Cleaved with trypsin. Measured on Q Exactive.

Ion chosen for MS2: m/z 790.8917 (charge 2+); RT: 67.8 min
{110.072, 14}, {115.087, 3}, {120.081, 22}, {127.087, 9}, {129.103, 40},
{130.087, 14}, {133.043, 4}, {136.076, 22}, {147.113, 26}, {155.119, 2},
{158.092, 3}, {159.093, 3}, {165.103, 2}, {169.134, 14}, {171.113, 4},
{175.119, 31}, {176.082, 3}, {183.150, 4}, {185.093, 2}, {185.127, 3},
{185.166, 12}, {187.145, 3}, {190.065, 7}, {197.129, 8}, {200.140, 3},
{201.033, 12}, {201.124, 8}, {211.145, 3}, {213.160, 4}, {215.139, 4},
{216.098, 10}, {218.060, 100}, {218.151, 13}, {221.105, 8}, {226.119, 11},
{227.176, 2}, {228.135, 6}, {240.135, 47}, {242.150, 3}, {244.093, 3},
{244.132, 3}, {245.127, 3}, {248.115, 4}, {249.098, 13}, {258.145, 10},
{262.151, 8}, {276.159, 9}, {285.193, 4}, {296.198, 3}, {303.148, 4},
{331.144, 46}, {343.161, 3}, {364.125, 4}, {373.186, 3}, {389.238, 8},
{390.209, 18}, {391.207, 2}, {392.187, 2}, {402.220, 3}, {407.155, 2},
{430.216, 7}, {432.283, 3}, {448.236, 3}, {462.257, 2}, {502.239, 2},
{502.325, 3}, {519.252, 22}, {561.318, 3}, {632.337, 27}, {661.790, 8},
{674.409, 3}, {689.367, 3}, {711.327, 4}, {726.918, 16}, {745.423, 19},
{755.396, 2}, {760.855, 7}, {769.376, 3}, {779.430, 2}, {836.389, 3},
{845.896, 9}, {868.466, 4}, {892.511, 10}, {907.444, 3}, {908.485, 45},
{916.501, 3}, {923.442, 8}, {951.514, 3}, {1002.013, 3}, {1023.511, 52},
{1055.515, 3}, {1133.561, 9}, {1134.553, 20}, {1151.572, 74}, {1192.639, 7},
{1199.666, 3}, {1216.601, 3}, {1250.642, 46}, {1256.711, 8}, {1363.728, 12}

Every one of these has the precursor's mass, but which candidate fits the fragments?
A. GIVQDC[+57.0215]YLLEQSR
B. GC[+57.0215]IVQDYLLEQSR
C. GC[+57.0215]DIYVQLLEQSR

The answer is B, GC[+57.0215]IVQDYLLEQSR. b and y ions matched in the spectrum: 8 for A, 14 for B and 8 for C.

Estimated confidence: 99%
Peak labels:
imm(C(cam))	133.043
imm(Y)	136.076
y1-NH3	158.092
y1	175.119
int. IV-CO	185.166
a2	190.065
int. VQ-CO	200.140
int. IV	213.160
int. QS	216.098
b2	218.060
int. LL	227.176
int. VQ	228.135
int. QD	244.093
y2-NH3	245.127
y2	262.151
a3	303.148
b3	331.144
int. VQD	343.161
y3-NH3	373.186
y3	390.209
a4	402.220
int. QDY	407.155
b4	430.216
y4	519.252
y5	632.337
y6	745.423
y7	908.485
y8	1023.511
y9-H2O	1133.561
y9-NH3	1134.553
y9	1151.572
y10	1250.642
y11	1363.728